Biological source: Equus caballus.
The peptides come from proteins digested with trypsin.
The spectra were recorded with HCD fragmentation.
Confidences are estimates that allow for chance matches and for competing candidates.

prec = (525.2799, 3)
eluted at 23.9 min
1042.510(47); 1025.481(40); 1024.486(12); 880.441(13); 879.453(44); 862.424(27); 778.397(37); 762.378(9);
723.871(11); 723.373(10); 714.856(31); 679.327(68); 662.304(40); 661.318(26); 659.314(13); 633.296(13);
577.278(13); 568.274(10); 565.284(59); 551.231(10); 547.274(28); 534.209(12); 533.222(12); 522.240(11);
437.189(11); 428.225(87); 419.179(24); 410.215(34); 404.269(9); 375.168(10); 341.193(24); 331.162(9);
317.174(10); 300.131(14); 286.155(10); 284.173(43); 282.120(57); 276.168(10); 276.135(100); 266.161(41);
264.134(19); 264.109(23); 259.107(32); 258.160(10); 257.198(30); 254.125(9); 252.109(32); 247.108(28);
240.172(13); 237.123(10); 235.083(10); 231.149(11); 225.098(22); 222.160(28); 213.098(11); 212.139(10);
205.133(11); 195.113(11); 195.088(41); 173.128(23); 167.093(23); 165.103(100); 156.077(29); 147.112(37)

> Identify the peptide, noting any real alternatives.
KKFQYTVNHSGHK, 99%

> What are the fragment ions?
147.112 [y(1)], 167.093 [GH-CO internal], 195.088 [GH internal], 225.098 [HS internal], 240.172 [b(2)-NH3], 252.109 [NH internal], 257.198 [b(2)], 264.109 [HSG-H2O internal], 266.161 [y(2)-H2O], 276.135 [FQ internal], 282.120 [HSG internal], 284.173 [y(2)], 331.162 [y(6)-H2O^2+], 341.193 [y(3)], 404.269 [b(3)], 410.215 [y(4)-H2O], 419.179 [HSGH internal], 428.225 [y(4)], 547.274 [y(5)-H2O], 565.284 [y(5)], 577.278 [y(10)-NH3^2+], 659.314 [y(11)^2+], 661.318 [y(6)-H2O], 662.304 [y(6)-NH3], 679.327 [y(6)], 714.856 [y(12)-NH3^2+], 723.373 [y(12)^2+], 723.871 [y(12)^2+ isotope], 778.397 [y(7)], 862.424 [y(8)-NH3], 879.453 [y(8)], 1024.486 [y(9)-H2O], 1025.481 [y(9)-NH3], 1042.510 [y(9)]

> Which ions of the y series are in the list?
y1, y2, y3, y4, y5, y6, y7, y8, y9, y11 and y12.

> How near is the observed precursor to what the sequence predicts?
Error in ppm: +1.1 (calculated m/z 525.2793).